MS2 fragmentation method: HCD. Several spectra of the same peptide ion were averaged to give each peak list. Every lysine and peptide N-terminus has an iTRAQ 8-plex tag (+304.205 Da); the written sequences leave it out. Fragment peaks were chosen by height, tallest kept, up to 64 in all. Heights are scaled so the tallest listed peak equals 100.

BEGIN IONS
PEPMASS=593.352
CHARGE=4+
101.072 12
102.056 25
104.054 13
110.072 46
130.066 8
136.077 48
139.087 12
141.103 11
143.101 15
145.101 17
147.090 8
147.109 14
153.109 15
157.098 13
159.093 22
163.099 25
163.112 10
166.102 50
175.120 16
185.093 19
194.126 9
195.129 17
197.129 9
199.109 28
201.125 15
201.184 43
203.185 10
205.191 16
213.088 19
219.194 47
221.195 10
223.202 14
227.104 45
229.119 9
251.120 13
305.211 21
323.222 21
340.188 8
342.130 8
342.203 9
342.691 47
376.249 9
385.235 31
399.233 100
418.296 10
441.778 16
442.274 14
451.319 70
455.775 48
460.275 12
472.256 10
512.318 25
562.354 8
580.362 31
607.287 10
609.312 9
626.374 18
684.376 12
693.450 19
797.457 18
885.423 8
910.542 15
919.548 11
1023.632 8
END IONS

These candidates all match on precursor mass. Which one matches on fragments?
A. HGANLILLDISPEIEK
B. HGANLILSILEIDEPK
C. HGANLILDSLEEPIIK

A, namely HGANLILLDISPEIEK.

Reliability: almost certain, 99%
What each peak is: 451.319 = y1, 580.362 = y2, 693.450 = y3, 919.548 = y5, 460.275 = y5^2+, 442.274 = b1, 684.376 = b4, 342.691 = b4^2+, 797.457 = b5, 399.233 = b5^2+, 910.542 = b6, 455.775 = b6^2+, 1023.632 = b7, 512.318 = b7^2+, 626.374 = b9^2+, 562.354 = y2-H2O, 340.188 = internal PEI, 342.203 = internal LLD, 102.056 = E immonium, 110.072 = H immonium, 305.211 = cleaved tag